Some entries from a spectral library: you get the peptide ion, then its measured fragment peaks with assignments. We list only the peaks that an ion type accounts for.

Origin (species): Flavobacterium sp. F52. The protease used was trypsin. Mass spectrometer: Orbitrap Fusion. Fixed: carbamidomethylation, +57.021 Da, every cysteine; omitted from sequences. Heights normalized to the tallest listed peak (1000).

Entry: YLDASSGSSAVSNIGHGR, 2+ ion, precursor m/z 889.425
"249.1610","100" "a2"
"277.1585","149" "b2"
"303.1302","151" "ASSG internal"
"392.1842","704" "b3"
"426.2205","573" "y4"
"463.2196","151" "b4"
"522.2579","176" "a5"
"532.2391","93" "b5-H2O"
"539.3028","142" "y5"
"550.2504","163" "b5"
"637.2824","104" "b6"
"653.3474","211" "y6"
"658.3196","497" "y14++"
"693.8354","595" "y15++"
"694.3079","188" "b7"
"723.3522","93" "y7-NH3"
"740.3773","1000" "y7"
"751.3519","713" "y16++"
"751.8508","868" "y16++ isotope"
"807.8958","120" "y17++"
"839.4438","306" "y8"
"880.4258","613" "precursor-H2O++"
"910.4856","319" "y9"
"921.3848","170" "b10-H2O"
"997.5157","554" "y10"
"1141.5663","210" "y12"
"1228.6017","228" "y13"
"1315.6487","102" "y14"
"1316.6444","106" "y14 isotope"
ID confidence: high

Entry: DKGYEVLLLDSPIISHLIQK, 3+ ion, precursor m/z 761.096
"226.1193","121" "b2-H2O"
"275.1728","157" "y2"
"301.1533","129" "b3"
"342.2031","120" "EVL internal"
"388.2574","152" "y3"
"403.2072","132" "b7++"
"449.2039","136" "GYEV internal"
"459.7452","199" "b8++"
"464.2163","159" "b4"
"516.2891","134" "b9++"
"524.8283","992" "y9++"
"568.3408","482" "y10++"
"568.8436","650" "y10++ isotope"
"573.8051","144" "b10++"
"593.2582","245" "b5"
"625.8552","248" "y11++"
"638.3965","292" "y5"
"682.3972","382" "y12++"
"692.3233","718" "b6"
"722.7540","270" "y19+++"
"725.4263","1000" "y6"
"738.9365","152" "y13++"
"755.0900","380" "precursor-H2O+++"
"795.4854","285" "y14++"
"795.9822","364" "y14++ isotope"
"805.4058","904" "b7"
"838.5121","723" "y7"
"845.0125","161" "y15++"
"909.5446","176" "y16++"
"918.4915","780" "b8"
"951.5958","242" "y8"
"1004.0661","198" "b18++"
"1019.5775","807" "y18++"
"1048.6459","557" "y9"
"1068.0918","133" "b19++"
"1135.6818","188" "y10"
"1146.6046","210" "b10"
ID confidence: high

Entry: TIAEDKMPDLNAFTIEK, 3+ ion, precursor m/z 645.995
"316.1126","29" "AED internal"
"444.2102","130" "AEDK internal"
"490.2830","49" "y4"
"574.3028","74" "y10++"
"637.3531","104" "y5"
"658.3146","39" "PDLNAF internal"
"703.8669","35" "y12++"
"704.3705","53" "y12++ isotope"
"708.3875","91" "y6"
"714.8340","29" "b13-H2O++"
"761.3842","123" "y13++"
"789.3804","68" "b7"
"816.8923","31" "y14-H2O++"
"821.9103","34" "b15-H2O++"
"822.4293","94" "y7"
"825.9028","114" "y14++"
"852.9180","81" "y15-NH3++"
"853.4211","94" "y15-NH3++ isotope"
"861.4231","1000" "y15++"
"917.9657","61" "y16++"
"1001.4630","36" "b9"
"1147.5963","152" "y10"
ID confidence: high

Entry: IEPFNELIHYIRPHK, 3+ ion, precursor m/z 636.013
"215.1405","50" "a2"
"243.1370","72" "b2"
"359.1689","36" "PFN internal"
"381.2238","34" "y3"
"488.2127","38" "EPFN internal"
"537.3238","42" "y4"
"547.2854","45" "b9++"
"555.3058","929" "y13+++"
"588.8535","52" "y9++"
"598.3192","53" "y14+++"
"650.4032","41" "y5"
"710.3967","199" "y11++"
"783.9276","213" "y12++"
"813.4745","75" "y6"
"832.4531","1000" "y13++"
"888.4719","54" "y14-NH3++"
"950.5291","47" "y7"
ID confidence: high

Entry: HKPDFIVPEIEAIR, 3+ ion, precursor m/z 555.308
"266.1610","64" "b2"
"360.1531","27" "PDF internal"
"369.7021","75" "b6++"
"405.2344","125" "y7-H2O++"
"414.2322","256" "y7++"
"473.2376","43" "PDFI internal"
"488.2833","61" "y4"
"572.3029","42" "PDFIV internal"
"601.3651","176" "y5"
"625.3056","90" "b5"
"651.3600","37" "y11++"
"730.4033","186" "y6"
"738.3881","164" "b6"
"809.4675","26" "a7"
"827.4594","1000" "y7"
"837.4609","156" "b7"
"926.5271","68" "y8"
ID confidence: high